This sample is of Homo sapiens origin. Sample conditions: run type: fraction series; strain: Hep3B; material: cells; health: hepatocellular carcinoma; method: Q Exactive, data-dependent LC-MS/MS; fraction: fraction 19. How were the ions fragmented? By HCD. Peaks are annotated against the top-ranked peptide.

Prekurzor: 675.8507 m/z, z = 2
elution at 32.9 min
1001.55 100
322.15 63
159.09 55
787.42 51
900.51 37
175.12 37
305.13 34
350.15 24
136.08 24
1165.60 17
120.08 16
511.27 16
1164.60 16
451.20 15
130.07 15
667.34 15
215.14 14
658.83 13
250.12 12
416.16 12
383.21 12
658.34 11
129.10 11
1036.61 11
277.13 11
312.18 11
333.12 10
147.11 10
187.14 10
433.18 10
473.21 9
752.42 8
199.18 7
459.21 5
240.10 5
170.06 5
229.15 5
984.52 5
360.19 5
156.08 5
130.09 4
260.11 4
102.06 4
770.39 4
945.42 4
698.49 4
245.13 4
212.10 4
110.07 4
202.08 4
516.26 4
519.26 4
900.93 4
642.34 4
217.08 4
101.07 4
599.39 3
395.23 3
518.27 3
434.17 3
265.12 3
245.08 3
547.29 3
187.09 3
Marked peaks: y1 (175.12); y2 (312.18); y3 (383.21); y4 (511.27); y6 (787.42); y7 (900.51); y8 (1001.55); y9 (1164.60); b2 (350.15); b3 (451.20); y6-NH3 (770.39); y8-NH3 (984.52); b3-H2O (433.18); a2 (322.15); p-NH3++ (667.34); internal-TL-CO (187.14); internal-TL (215.14); internal-YT (265.12); immonium Q (101.07); immonium H (110.07); immonium Y (136.08); immonium W (159.09); y9 isotope (1165.60)
Hits:
#1 WYTLLYQAHR [very strong]
Mods: none
Theoretical neutral mass: 1349.6881 Da
Precursor mass error: -0.9 ppm
Backbone bonds with an ion: 8 of 9
Protein: Neutral alpha-glucosidase AB (GANAB, Q14697)
Position in protein: 711-720
Species: Homo sapiens